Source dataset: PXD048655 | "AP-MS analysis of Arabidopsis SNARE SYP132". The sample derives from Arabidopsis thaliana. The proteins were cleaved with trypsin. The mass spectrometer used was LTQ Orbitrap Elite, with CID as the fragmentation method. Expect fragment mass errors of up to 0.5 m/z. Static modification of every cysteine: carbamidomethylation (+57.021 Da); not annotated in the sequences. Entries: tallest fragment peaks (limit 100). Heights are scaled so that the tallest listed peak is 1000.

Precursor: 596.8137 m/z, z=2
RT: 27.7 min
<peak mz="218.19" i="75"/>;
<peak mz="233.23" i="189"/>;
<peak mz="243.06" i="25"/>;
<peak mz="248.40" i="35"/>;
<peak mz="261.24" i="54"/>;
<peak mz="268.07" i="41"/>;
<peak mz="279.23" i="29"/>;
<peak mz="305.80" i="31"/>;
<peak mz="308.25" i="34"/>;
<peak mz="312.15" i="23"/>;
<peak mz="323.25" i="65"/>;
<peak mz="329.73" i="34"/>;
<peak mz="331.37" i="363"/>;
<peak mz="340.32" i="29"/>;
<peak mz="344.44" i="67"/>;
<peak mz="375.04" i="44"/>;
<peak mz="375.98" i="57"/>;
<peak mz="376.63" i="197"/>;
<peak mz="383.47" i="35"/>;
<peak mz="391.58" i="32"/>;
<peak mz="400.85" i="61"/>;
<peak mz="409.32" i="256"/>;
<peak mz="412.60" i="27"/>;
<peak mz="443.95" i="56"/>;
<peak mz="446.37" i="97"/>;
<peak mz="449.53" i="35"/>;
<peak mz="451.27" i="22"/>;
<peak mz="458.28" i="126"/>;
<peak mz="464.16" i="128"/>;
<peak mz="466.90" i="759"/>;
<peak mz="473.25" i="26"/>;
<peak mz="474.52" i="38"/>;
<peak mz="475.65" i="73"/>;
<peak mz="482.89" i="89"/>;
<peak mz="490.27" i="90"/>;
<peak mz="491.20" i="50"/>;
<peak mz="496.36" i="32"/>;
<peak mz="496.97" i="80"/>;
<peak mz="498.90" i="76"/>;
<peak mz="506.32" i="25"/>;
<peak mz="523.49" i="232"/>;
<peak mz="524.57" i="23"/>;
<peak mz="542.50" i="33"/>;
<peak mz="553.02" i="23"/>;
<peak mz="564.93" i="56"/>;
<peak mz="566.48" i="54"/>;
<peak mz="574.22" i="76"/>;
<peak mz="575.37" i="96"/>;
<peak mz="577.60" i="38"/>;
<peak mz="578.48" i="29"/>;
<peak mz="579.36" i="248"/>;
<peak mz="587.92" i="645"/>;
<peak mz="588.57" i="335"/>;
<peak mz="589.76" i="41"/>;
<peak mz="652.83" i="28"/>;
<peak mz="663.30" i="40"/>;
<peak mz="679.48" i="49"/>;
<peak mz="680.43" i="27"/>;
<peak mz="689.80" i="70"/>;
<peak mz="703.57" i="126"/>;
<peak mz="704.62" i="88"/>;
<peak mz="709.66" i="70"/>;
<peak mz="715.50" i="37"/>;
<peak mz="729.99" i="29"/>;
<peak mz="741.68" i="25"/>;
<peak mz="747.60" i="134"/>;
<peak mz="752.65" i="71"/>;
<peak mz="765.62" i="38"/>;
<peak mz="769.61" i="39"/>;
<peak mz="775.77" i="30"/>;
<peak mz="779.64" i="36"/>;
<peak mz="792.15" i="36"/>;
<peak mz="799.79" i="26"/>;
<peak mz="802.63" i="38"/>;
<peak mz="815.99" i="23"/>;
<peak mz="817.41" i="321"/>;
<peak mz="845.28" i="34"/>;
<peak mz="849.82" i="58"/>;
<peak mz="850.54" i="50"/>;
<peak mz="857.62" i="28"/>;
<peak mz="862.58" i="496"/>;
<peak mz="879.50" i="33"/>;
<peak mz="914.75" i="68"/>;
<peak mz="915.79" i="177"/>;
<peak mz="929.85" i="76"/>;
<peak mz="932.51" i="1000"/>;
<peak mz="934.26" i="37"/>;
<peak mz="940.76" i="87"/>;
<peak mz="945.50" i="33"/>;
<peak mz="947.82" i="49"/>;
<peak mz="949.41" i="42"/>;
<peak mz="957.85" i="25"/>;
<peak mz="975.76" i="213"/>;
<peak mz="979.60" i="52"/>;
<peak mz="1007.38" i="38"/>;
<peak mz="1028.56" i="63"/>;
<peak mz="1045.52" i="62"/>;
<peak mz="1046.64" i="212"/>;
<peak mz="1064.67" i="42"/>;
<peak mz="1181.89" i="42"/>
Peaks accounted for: y2 at 218.19, y3 at 331.37, y4 at 446.37, y5 at 575.37, y6 at 703.57, y7 at 817.41, y7(2+) at 409.32, y8 at 932.51, y8(2+) at 466.90, y9(2+) at 523.49, b2 at 261.24, b4 at 490.27, b6 at 747.60, b7 at 862.58, b8 at 975.76, b9 at 1046.64, b4-NH3 at 473.25, a2 at 233.23, prec-H2O(2+) at 587.92
Suggested sequence: FLDNKEDIAK
Confidence: almost certain, 99%
Mods: none | Elemental formula: C53H85N13O18 | Monoisotopic mass: 1191.6136 Da | Mass error: -0.6 ppm | Intensity explained: 54% | Bond coverage: 9 of 9 | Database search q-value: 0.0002 | Order not fixed by the main ion series: none